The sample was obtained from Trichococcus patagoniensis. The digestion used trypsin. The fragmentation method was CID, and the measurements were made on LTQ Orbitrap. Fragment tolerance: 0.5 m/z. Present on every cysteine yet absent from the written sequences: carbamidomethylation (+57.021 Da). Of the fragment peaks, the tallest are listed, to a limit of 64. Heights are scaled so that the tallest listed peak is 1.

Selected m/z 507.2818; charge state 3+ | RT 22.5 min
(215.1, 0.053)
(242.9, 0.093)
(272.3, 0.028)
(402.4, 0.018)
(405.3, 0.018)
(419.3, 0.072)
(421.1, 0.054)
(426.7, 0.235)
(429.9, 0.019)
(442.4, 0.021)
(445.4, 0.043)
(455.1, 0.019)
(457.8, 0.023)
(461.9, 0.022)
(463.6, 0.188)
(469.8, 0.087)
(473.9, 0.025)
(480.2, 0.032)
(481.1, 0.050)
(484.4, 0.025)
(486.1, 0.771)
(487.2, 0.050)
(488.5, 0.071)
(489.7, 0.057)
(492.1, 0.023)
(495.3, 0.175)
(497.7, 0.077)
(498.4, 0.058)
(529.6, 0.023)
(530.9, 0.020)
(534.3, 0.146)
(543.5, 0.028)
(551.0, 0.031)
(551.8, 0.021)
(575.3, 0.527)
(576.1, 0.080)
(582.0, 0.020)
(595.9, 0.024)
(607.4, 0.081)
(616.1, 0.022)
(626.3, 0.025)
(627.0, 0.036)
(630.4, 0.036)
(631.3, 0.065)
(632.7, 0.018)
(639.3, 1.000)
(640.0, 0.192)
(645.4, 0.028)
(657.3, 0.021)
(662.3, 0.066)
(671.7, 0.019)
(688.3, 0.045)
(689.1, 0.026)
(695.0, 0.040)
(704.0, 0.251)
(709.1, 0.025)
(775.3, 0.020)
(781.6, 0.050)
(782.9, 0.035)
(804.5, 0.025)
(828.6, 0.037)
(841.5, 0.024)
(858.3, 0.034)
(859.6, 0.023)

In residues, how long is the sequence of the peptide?
It has 13 residues.

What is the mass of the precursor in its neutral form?
1518.824 Da, where the mass equals 3 times (m/z − 1.00728).

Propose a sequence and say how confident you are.
LEKFLGGIKDM[Oxidation]PR
Posterior probability: 99%
Competing matches: -

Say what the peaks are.
419.3: y3, 534.3: y4, 662.3: y5, 775.3: y6, 445.4: y8^2+, 575.3: y10^2+, 639.3: y11^2+, 426.7: y11^3+, 704.0: y12^2+, 469.8: y12^3+, 242.9: b2, 631.3: b5, 688.3: b6